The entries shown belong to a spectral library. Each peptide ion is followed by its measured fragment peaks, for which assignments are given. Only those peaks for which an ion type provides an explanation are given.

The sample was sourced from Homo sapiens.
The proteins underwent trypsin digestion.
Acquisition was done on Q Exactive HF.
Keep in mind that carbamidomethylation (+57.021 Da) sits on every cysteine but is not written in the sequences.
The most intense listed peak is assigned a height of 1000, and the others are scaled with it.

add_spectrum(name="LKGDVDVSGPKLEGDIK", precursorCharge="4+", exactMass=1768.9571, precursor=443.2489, peakList=[(129.103, 1000, "y1-H2O"), (130.087, 305, "y1-NH3"), (141.103, 53, "b3-H2O^2"), (147.114, 583, "y1"), (199.109, 54, "b4-NH3^2"), (242.188, 91, "b2"), (260.198, 268, "y2"), (414.237, 77, "b4"), (478.777, 66, "y9^2"), (522.293, 167, "y10^2"), (628.334, 213, "b6"), (640.333, 58, "internal PKLEGD"), (674.379, 78, "y6"), (797.402, 114, "b8-NH3")])
Reliability: confident